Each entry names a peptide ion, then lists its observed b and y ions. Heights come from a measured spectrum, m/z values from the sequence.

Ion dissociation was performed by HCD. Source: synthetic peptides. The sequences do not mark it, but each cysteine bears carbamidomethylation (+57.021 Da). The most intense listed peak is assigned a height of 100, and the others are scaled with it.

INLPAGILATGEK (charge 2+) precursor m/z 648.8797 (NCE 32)
228.13 100 b2
333.18 2 y3
341.22 11 b3
434.22 6 y4
478.77 33 y10^2
505.26 8 y5
535.32 9 y11^2
618.35 9 y6
731.43 2 y7
788.45 12 y8
859.49 13 y9
956.54 78 y10
1069.63 8 y11
1183.67 2 y12

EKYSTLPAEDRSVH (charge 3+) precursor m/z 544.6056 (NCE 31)
156.08 61 y1
249.64 3 y4^2
258.14 6 b2
307.16 7 y5^2
342.18 2 y3
371.68 1 y6^2
407.20 2 y7^2
421.21 13 b3
455.72 100 y8^2
498.28 4 y4
508.24 2 b4
510.26 1 b9^2
512.26 18 y9^2
562.79 7 y10^2
606.30 26 y11^2
609.29 2 b5
613.31 6 y5
687.84 26 y12^2
722.37 3 b6
738.87 1 b13^2
742.35 8 y6
751.88 2 y13^2
813.38 10 y7
910.44 65 y8
1023.52 3 y9
1124.57 1 y10

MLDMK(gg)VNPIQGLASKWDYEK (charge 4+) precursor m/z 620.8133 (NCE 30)
147.11 12 y1
245.13 22 b2
276.16 4 y2
360.16 20 b3
416.71 2 b6^2
439.22 16 y3
473.73 5 b7^2
478.23 3 y7^2
491.20 4 b4
512.27 34 y13^3
513.75 8 y8^2
522.25 6 b8^2
550.28 3 y14^3
554.25 5 y4
570.29 6 y9^2
598.80 21 y10^2
662.83 52 y11^2
664.02 6 y16^3
681.34 3 b17^3
707.70 10 y17^3
719.37 17 y12^2
733.34 7 b5
740.33 13 y5
746.04 12 y18^3
767.90 100 y13^2
783.74 5 y19^3
824.92 32 y14^2
832.41 11 b6
868.42 5 y6
874.45 23 y15^2
946.45 12 b7
955.45 13 y7
995.52 8 y16^2
1026.49 15 y8
1061.04 2 y17^2
1139.57 3 y9
1196.59 14 y10
1324.65 6 y11

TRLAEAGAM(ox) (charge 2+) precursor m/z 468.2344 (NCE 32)
166.05 100 y1
237.09 18 y2
258.16 5 b2
294.11 5 y3
321.68 1 b6^2
350.19 2 b7^2
365.15 3 y4
371.24 2 b3
442.28 5 b4
571.32 26 b5
642.36 15 b6
699.38 43 b7
770.42 44 b8

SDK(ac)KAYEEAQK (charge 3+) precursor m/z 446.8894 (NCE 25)
147.11 9 y1
203.07 19 b2
251.14 1 b4^2
275.17 4 y2
286.66 4 b5^2
346.21 14 y3
368.19 5 b6^2
373.17 9 b3
384.18 6 y6^2
432.71 7 b7^2
475.25 31 y4
483.75 16 y8^2
497.23 6 b8^2
501.27 2 b4
532.75 4 b9^2
568.80 100 y9^2
572.30 12 b5
604.29 33 y5
626.31 51 y10^2
735.37 6 b6
767.36 12 y6
838.39 11 y7
864.41 3 b7
966.49 2 y8
993.45 1 b8
1064.49 2 b9

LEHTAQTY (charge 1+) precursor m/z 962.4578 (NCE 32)
182.08 3 y1
380.19 100 b3
481.24 69 b4
552.28 50 b5
680.34 42 b6
720.33 41 y6
781.38 20 b7
849.37 4 y7

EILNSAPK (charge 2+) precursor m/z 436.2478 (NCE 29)
147.11 9 y1
243.13 9 b2
244.17 88 y2
315.20 14 y3
371.73 1 y7^2
402.23 37 y4
516.28 85 y5
629.36 100 y6
742.45 2 y7

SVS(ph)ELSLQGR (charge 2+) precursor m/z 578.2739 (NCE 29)
175.12 6 y1
187.11 5 b2
232.14 15 y2
354.11 5 b3
360.20 17 y3
473.28 19 y4
483.15 3 b4
560.32 100 y5
673.40 67 y6
802.44 28 y7

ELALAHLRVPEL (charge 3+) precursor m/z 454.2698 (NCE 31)
132.10 67 y1
243.13 16 b2
358.20 33 y3
432.26 74 y7^2
457.27 5 y4
467.78 50 y8^2
524.32 36 y9^2
550.83 17 b10^2
559.84 100 y10^2
613.37 26 y5
726.45 45 y6
863.51 21 y7
934.55 21 y8

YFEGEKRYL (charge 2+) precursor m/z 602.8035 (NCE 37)
132.10 1 y1
290.18 1 y4^2
295.17 3 y2
311.14 15 b2
383.22 11 y6^2
447.74 8 y7^2
451.27 11 y3
521.27 15 y8^2
579.36 46 y4
708.40 7 y5
765.43 86 y6
894.47 100 y7
1041.54 33 y8

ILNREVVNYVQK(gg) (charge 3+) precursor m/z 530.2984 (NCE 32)
227.18 19 b2
244.65 2 y3^2
261.16 89 y1
313.68 10 b5^2
326.18 2 y4^2
363.22 12 b6^2
389.21 55 y2
412.75 5 b7^2
469.77 13 b8^2
488.28 35 y3
497.32 4 b4
551.31 14 b9^2
624.84 13 y9^2
626.36 41 b5
651.35 23 y4
681.86 16 y10^2
725.43 100 b6
765.39 18 y5
824.50 54 b7
864.46 4 y6
938.54 91 b8
1101.61 42 b9
1200.67 8 b10